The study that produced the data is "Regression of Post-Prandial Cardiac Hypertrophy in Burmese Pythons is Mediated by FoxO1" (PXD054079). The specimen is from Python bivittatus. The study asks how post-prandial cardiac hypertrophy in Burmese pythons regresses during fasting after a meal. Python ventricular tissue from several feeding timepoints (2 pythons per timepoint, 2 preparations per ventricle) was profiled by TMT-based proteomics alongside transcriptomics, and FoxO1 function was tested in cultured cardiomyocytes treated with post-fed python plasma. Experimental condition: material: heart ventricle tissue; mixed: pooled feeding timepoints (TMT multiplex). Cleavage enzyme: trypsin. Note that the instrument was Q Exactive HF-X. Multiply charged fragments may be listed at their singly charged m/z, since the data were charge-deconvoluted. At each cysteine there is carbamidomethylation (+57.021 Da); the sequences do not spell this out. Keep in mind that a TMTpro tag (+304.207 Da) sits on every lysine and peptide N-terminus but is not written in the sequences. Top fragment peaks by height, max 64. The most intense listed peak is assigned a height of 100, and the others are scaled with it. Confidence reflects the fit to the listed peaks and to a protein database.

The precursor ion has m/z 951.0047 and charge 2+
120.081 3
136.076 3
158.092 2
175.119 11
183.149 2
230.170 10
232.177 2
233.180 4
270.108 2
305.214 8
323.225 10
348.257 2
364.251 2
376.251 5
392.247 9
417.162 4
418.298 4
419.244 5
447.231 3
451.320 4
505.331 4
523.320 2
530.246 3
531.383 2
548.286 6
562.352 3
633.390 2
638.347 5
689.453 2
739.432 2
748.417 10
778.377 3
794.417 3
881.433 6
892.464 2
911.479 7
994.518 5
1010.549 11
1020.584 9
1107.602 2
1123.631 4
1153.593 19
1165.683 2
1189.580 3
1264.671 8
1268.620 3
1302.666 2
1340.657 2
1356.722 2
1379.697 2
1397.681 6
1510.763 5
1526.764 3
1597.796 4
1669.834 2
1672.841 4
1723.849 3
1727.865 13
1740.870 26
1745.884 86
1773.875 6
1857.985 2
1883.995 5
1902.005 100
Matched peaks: 175.12 is y1+ +R, 419.24 is y3+ +ML, 548.29 is y4+ +E, 778.38 is y6+ +TE, 1153.59 is y9+ +YVI, 1268.62 is y10+ +D, 392.25 is b1+ +S, 505.33 is b2+ +L, 562.35 is b3+ +G, 633.39 is b4+ +A, 748.42 is b5+ +D, 911.48 is b6+ +Y, 1010.55 is b7+ +V, 1123.63 is b8+ +I, 158.09 is y1-NH3+, 364.25 is a1+, 136.08 is Y immonium, 305.21 is intact tag
Call: SLGADYVITEEMLR
Conf.: 99%
Elemental formula: C77[13C]7H138N18[15N]2O27S
Calculated mass: 1899.9937 Da
Matched intensity: 23%
Bonds covered: 11 of 13
Protein: Enoyl-[acyl-carrier-protein] reductase, mitochondrial (MECR, A0A9F2NIH0)
Organism: Python bivittatus
Observed mass: 1899.995 Da
Stretches of unproven order: T9-E10, M12-L13